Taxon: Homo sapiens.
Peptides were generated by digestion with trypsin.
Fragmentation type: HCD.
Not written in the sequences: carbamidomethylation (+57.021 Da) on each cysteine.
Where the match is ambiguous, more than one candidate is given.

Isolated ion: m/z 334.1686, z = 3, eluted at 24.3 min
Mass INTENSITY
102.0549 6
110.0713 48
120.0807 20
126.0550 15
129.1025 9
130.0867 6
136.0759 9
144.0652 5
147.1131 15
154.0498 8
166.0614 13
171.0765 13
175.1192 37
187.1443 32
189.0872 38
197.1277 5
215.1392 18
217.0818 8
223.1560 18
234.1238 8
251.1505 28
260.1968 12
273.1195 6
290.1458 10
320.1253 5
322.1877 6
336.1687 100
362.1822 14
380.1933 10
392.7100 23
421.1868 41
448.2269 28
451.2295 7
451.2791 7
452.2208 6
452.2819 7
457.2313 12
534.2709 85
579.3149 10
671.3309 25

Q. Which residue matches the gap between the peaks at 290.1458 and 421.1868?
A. The match is methionine (M): gap 131.0410, residue mass 131.0405.

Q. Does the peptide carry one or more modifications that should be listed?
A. None to report.

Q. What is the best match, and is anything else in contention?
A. SELHLMDR (0.99)

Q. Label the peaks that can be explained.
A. y1 175.1192; y2 290.1458; y3 421.1868; y4 534.2709; y5 671.3309; y5++ 336.1687; y6++ 392.7100; y7++ 457.2313; b2 217.0818; y2-NH3 273.1195; y7-H2O++ 448.2269; a2 189.0872; int LH-CO 223.1560; int LH 251.1505; int ELH-H2O 362.1822; int ELH 380.1933; imm. E 102.0549; imm. H 110.0713

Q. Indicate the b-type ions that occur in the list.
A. b2.